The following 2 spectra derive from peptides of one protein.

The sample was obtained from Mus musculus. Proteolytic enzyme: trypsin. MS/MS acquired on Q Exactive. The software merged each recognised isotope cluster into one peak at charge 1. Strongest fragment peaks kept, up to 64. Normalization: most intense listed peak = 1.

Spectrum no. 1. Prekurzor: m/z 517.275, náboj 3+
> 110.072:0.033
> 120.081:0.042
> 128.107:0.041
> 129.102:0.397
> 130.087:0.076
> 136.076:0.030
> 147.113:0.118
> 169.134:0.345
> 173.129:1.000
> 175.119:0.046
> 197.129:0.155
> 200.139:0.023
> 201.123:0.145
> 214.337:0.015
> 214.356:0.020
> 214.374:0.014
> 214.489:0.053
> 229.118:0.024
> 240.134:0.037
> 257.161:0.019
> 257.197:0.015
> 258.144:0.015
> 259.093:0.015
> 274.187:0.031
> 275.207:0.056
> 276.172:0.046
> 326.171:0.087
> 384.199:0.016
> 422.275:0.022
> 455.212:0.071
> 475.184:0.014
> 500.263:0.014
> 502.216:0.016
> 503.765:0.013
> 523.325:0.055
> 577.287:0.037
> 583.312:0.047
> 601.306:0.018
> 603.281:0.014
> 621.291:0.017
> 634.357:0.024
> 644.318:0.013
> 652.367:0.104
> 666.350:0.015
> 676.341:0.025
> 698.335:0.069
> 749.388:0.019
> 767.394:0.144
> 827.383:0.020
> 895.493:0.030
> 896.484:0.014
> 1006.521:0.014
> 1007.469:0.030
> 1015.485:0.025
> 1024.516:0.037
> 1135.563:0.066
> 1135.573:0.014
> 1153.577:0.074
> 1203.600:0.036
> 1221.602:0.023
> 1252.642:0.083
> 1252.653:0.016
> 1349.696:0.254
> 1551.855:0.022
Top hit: SLPVEEKN[Deamidated]ETFKK
Estimated confidence: 99%
Fragment ions: {"Imm-F": 120.081, "y1-H2O": 129.102, "y1-NH3": 130.087, "y1": 147.113, "PV-CO internal": 169.134, "a2": 173.129, "PV internal": 197.129, "b2": 201.123, "VE internal": 229.118, "EK-H2O internal": 240.134, "y2-H2O": 257.197, "EK internal": 258.144, "EE internal": 259.093, "y2": 275.207, "FK internal": 276.172, "PVE internal": 326.171, "y6 2+": 384.199, "y3": 422.275, "PVEE internal": 455.212, "EEKN[Deamidated] internal": 502.216, "y8-H2O 2+": 503.765, "y4": 523.325, "y9 2+": 577.287, "PVEEK internal": 583.312, "y5-H2O": 634.357, "y5": 652.367, "y11-H2O 2+": 666.350, "PVEEKN[Deamidated] internal": 698.335, "y6-H2O": 749.388, "y6": 767.394, "y7": 895.493, "y8-H2O": 1006.521, "y9-H2O": 1135.563, "y9": 1153.577, "y10": 1252.642, "y11": 1349.696}

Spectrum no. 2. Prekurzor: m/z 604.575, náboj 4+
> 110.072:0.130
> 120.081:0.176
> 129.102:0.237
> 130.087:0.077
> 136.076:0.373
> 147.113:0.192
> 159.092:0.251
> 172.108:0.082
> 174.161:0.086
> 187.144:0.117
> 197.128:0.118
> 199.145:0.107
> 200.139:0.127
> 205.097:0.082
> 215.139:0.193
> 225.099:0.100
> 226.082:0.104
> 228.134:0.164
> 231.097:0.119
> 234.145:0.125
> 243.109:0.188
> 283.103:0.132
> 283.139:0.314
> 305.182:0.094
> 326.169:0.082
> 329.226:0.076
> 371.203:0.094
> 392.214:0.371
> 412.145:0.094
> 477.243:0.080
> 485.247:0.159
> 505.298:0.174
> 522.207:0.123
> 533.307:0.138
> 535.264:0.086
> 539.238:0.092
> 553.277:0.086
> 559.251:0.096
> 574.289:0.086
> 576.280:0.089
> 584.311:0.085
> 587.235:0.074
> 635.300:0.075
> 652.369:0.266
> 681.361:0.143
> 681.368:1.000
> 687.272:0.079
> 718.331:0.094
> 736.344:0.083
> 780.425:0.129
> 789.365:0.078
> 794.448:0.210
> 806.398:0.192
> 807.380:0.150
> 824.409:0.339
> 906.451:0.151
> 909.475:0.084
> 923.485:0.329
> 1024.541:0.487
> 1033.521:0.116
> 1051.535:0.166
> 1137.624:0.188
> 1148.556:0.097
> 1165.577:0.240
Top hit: QCGHLITAVQNIITELPVNSHK
Estimated confidence: 99%
Fragment ions: {"Imm-H": 110.072, "y1-H2O": 129.102, "y1-NH3": 130.087, "y1": 147.113, "IT-CO internal": 187.144, "PV internal": 197.128, "VQ-CO internal": 200.139, "IT internal": 215.139, "SH internal": 225.099, "VQ internal": 228.134, "TE internal": 231.097, "QN internal": 243.109, "y3": 371.203, "y4": 485.247, "b5-NH3": 522.207, "PVNSH internal": 535.264, "b5": 539.238, "b11-H2O 2+": 574.289, "y5": 584.311, "b6-NH3": 635.300, "y6": 681.368, "b7-NH3": 736.344, "y7": 794.448, "b8-H2O": 806.398, "b8-NH3": 807.380, "b8": 824.409, "b9-NH3": 906.451, "b9": 923.485, "y9": 1024.541, "b10-H2O": 1033.521, "b10": 1051.535, "y10": 1137.624, "b11-NH3": 1148.556, "b11": 1165.577}

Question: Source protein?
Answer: Ankyrin repeat, SAM and basic leucine zipper domain-containing protein 1 (Asz1, Q8VD46).

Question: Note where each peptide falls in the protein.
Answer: SLPVEEKNETFKK (40-52), QCGHLITAVQNIITELPVNSHK (366-387).

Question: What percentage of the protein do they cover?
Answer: 35 of 475 amino acid residues (7%).